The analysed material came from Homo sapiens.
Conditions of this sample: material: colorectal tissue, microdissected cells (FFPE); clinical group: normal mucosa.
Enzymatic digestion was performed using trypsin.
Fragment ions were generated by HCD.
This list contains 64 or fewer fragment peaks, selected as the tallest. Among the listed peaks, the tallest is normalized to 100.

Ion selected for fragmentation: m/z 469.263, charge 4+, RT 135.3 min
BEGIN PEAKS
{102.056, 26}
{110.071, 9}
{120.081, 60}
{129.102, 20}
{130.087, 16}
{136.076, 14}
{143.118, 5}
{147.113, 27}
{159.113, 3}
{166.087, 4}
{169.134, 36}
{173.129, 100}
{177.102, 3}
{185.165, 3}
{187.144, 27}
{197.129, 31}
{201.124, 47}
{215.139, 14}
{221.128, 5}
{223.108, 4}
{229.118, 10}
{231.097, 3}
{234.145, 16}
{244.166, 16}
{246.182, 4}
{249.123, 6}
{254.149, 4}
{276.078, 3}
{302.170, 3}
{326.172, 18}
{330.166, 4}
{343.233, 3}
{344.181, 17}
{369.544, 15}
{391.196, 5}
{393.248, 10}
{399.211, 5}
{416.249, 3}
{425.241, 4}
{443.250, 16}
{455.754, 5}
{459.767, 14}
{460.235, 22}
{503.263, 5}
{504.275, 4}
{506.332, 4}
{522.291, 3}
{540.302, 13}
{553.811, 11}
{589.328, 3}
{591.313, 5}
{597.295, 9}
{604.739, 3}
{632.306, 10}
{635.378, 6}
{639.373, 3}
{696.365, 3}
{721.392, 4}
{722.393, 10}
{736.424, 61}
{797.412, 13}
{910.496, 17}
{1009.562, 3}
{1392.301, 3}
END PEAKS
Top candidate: LTEVPVEPVLTVHPESK
Confidence: 99%
Mods: none
Formula: C85H140N20O27
Monoisotopic mass: 1873.0197 Da
Explained intensity: 43%
Source protein: Pinin (PNN, Q9H307)
Location: 537-553
Stretches of unproven order: L1-T2, P14-E15
Peak annotations: 197.129 is b2-H2O, 187.144 is a2, 147.113 is y1, 102.056 is Imm-E, 460.235 is y4, 129.102 is y1-H2O, 326.172 is b3-H2O, 910.496 is y8, 344.181 is b3, 234.145 is y2, 130.087 is y1-NH3, 443.250 is b4, 369.544 is y10(3+), 215.139 is b2, 540.302 is b5, 797.412 is y7, 553.811 is y10(2+), 597.295 is y5, 110.071 is Imm-H, 635.378 is internal PVEPVL, 399.211 is y7(2+), 455.754 is y8(2+), 330.166 is internal TEV, 425.241 is b4-H2O, 696.365 is y6, 639.373 is b6, 522.291 is b5-H2O, 1009.562 is y9